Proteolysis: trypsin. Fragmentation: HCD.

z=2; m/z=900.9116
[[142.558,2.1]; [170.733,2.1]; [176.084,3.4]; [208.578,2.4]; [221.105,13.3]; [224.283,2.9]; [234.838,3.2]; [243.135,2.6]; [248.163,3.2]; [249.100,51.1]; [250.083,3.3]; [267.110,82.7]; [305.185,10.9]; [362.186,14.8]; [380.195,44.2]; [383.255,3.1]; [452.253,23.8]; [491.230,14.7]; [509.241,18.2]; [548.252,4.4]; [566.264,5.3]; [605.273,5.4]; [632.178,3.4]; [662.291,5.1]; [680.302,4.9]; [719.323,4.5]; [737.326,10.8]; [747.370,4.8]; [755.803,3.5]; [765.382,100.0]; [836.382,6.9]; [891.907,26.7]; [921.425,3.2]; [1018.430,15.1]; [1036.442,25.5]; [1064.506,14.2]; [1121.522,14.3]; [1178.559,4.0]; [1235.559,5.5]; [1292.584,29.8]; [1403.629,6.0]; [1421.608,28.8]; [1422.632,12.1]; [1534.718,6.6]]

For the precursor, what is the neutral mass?
It is 1799.809 Da, since (m/z − 1.00728) × 2 gives that value.

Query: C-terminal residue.
Residue: lysine (K).

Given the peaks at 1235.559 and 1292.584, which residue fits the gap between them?
The observed gap, 57.025, agrees with the residue mass of glycine (G), 57.021.

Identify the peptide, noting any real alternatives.
  EHIEGGGGPSDPSEFGTK: very high

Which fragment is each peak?
248.16 = y2 | 305.19 = y3 | 452.25 = y4 | 765.38 = y7 | 1064.51 = y10 | 1121.52 = y11 | 1235.56 = y13 | 1292.58 = y14 | 1534.72 = y16 | 836.38 = y17(2+) | 267.11 = b2 | 380.20 = b3 | 509.24 = b4 | 566.26 = b5 | 680.30 = b7 | 737.33 = b8 | 1036.44 = b11 | 747.37 = y7-H2O | 1403.63 = y15-H2O | 249.10 = b2-H2O | 362.19 = b3-H2O | 491.23 = b4-H2O | 548.25 = b5-H2O | 605.27 = b6-H2O | 662.29 = b7-H2O | 719.32 = b8-H2O | 1018.43 = b11-H2O | 891.91 = precursor-H2O(2+) | 243.14 = int(IE)